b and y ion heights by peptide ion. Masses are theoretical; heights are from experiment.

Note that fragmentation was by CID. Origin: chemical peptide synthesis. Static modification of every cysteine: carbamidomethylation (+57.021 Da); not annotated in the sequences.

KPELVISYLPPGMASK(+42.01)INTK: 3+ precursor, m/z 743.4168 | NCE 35
[
284.1787 ... 100 <b5++>
362.2034 ... 200 <y3>
465.7684 ... 200 <b8++>
475.2875 ... 400 <y4>
522.3104 ... 700 <b9++>
544.7921 ... 100 <y10++>
567.3501 ... 200 <b5>
570.8368 ... 600 <b10++>
593.3184 ... 10000 <y11++>
619.3632 ... 200 <b11++>
645.3930 ... 400 <y5>
647.8739 ... 200 <b12++>
649.8605 ... 1000 <y12++>
680.4341 ... 300 <b6>
713.3942 ... 600 <b13++>
731.3922 ... 600 <y13++>
732.4250 ... 800 <y6>
767.4662 ... 200 <b7>
792.4287 ... 400 <b15++>
803.4622 ... 600 <y7>
831.4502 ... 200 <y15++>
877.4815 ... 500 <b16++>
930.5295 ... 1100 <b8>
934.5026 ... 900 <y8>
937.5264 ... 100 <y17++>
991.5241 ... 500 <y9>
1002.0477 ... 200 <y18++>
1041.5688 ... 300 <b19++>
1043.6135 ... 6201 <b9>
1088.5769 ... 1100 <y10>
1185.6296 ... 1899 <y11>
1298.7137 ... 400 <y12>
]

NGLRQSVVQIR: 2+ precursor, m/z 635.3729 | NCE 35
[
285.1557 ... 2666 <b3>
288.2030 ... 2000 <y2>
351.2189 ... 667 <y6++>
416.2616 ... 3333 <y3>
427.7458 ... 2000 <b8++>
441.2568 ... 3999 <b4>
491.7751 ... 3999 <b9++>
493.2987 ... 1333 <y8++>
515.3300 ... 5332 <y4>
548.3171 ... 3333 <b10++>
549.8408 ... 2000 <y9++>
569.3154 ... 4666 <b5>
578.3515 ... 6001 <y10++>
614.3984 ... 6001 <y5>
656.3475 ... 667 <b6>
701.4304 ... 7998 <y6>
755.4158 ... 6001 <b7>
829.4890 ... 10000 <y7>
854.4843 ... 7334 <b8>
982.5428 ... 7998 <b9>
1095.6270 ... 6001 <b10>
]

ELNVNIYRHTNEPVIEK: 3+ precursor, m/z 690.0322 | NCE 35
[
243.1339 ... 454 <b2>
276.1554 ... 454 <y2>
357.1768 ... 757 <b3>
389.2395 ... 454 <y3>
456.2453 ... 454 <b4>
465.2505 ... 303 <y8++>
533.7800 ... 454 <y9++>
570.2882 ... 757 <b5>
585.3607 ... 1666 <y5>
611.8306 ... 2424 <y10++>
620.8253 ... 1061 <b10++>
677.8467 ... 606 <b11++>
683.3723 ... 454 <b6>
693.3622 ... 757 <y11++>
714.4033 ... 454 <y6>
742.3680 ... 1364 <b12++>
749.9042 ... 1970 <y12++>
806.9257 ... 10000 <y13++>
828.4462 ... 1818 <y7>
840.4286 ... 757 <b14++>
846.4356 ... 303 <b7>
856.4600 ... 3484 <y14++>
896.9706 ... 2424 <b15++>
913.4814 ... 8789 <y15++>
929.4938 ... 1212 <y8>
961.4919 ... 3333 <b16++>
970.0234 ... 303 <y16++>
1002.5367 ... 303 <b8>
1066.5527 ... 606 <y9>
1139.5956 ... 152 <b9>
]

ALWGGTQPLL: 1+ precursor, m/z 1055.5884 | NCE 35
[
342.2387 ... 1097 <y3>
371.2078 ... 366 <b3>
428.2292 ... 610 <b4>
470.2973 ... 732 <y4>
485.2507 ... 854 <b5>
571.3450 ... 366 <y5>
586.2984 ... 1219 <b6>
685.3879 ... 2317 <y7>
714.3569 ... 10000 <b7>
811.4097 ... 2195 <b8>
871.4672 ... 4023 <y8>
924.4938 ... 9634 <b9>
]

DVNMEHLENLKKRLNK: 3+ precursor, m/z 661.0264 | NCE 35
[
215.1026 ... 400 <b2>
261.1557 ... 200 <y2>
329.1456 ... 800 <b3>
393.7690 ... 100 <y6++>
450.3111 ... 200 <y7++>
460.1860 ... 400 <b4>
484.7108 ... 200 <b8++>
507.3326 ... 700 <y8++>
530.3409 ... 1000 <y4>
541.7322 ... 400 <b9++>
571.8538 ... 1000 <y9++>
589.2286 ... 2800 <b5>
598.2742 ... 400 <b10++>
628.3959 ... 2200 <y10++>
696.9254 ... 3601 <y11++>
726.2875 ... 500 <b6>
761.4467 ... 4399 <y12++>
786.5308 ... 700 <y6>
804.4197 ... 300 <b13++>
826.9669 ... 3899 <y13++>
839.3716 ... 500 <b7>
860.9618 ... 900 <b14++>
883.9883 ... 10000 <y14++>
899.6149 ... 200 <y7>
917.9833 ... 1400 <b15++>
933.5225 ... 100 <y15++>
968.4142 ... 500 <b8>
1013.6578 ... 100 <y8>
1082.4572 ... 100 <b9>
1195.5413 ... 300 <b10>
]

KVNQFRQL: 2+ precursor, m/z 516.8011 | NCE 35
[
228.1707 ... 600 <b2>
260.1605 ... 300 <y2>
309.1739 ... 200 <b5++>
342.2136 ... 400 <b3>
387.2245 ... 400 <b6++>
403.2194 ... 300 <y6++>
416.2616 ... 1500 <y3>
451.2538 ... 2900 <b7++>
452.7536 ... 600 <y7++>
470.2722 ... 300 <b4>
563.3300 ... 2700 <y4>
617.3406 ... 400 <b5>
691.3886 ... 1899 <y5>
773.4417 ... 1100 <b6>
805.4315 ... 10000 <y6>
901.5002 ... 100 <b7>
904.4999 ... 5400 <y7>
]